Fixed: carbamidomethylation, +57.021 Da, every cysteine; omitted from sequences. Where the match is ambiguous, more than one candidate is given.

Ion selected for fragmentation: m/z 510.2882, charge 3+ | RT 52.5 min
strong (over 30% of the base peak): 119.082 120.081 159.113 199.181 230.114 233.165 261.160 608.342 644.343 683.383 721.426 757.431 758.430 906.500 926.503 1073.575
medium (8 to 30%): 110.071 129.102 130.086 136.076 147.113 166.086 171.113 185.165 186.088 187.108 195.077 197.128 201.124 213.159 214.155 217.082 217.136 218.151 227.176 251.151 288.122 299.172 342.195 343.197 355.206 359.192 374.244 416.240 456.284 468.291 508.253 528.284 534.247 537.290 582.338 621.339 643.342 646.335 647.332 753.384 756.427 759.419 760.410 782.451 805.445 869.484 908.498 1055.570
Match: TQLIFGSVTNIHAK
Estimated confidence: confident, 99%
Other candidates: n/a
Modified residues: none
Calculated mass: 1527.8409 Da
Precursor mass error: +1.2 ppm
Share of listed intensity explained: 40%
Protein: Anaphase-promoting complex subunit 1 (Anapc1, P53995)
Species: Mus musculus
What each peak is:
  110.071 immonium H
  120.081 immonium F
  129.102 y1-H2O
  130.086 y1-NH3
  147.113 y1
  201.124 y2-NH3
  218.151 y2
  230.114 b2
  342.195 y6 2+
  343.197 b3
  355.206 y3
  374.244 internal LIF
  456.284 b4
  468.291 y4
  528.284 y10-H2O 2+
  537.290 y10 2+
  582.338 y5
  643.342 b6-NH3
  683.383 y6
  782.451 y7
  869.484 y8
  908.498 y9-H2O
  926.503 y9
  1055.570 y10-H2O
  1073.575 y10

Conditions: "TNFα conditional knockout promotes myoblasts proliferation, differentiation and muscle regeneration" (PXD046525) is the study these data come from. Source organism: Mus musculus. Sample details: material: primary myoblasts; genotype: floxed control (Tnf flox); time: 2 days differentiation; extract: cytoplasmic protein fraction. Enzyme used for proteolysis: trypsin. How were the spectra acquired? On Orbitrap Exploris 480, using HCD.